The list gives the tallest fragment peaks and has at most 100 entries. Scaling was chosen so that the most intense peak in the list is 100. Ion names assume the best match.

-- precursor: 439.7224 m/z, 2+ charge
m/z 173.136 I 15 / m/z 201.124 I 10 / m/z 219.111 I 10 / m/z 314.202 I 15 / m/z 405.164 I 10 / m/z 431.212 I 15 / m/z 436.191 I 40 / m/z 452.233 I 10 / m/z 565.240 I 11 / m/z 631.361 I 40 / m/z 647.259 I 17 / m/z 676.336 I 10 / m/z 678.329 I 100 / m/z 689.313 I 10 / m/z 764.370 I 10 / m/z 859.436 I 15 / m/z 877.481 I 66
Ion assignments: 436.19 [y3], 565.24 [y4], 678.33 [y5], 201.12 [b2], 314.20 [b3], 431.21 [parent-NH3++]
Proposed peptides:
  TVIETC[+57.0215]R (0.90)
Modified residues: carbamidomethylation on C6 | Elemental formula: C35H63N11O13S | Calculated mass: 877.4328 Da | Mass error: -2.8 ppm | Intensity explained: 47% | Bond coverage: 3 of 6 | Protein: Sterol-4-alpha-carboxylate 3-dehydrogenase, decarboxylating (Nsdhl, Q9R1J0) | Residues: 116-122 | Protein's organism: Mus musculus | Measured neutral mass: 877.430 Da

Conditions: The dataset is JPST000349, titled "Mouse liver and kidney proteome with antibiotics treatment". Sample source (organism): Mus musculus. Conditions of this sample: material: liver. The peptides result from digestion with trypsin. Acquisition was done on TripleTOF 5600.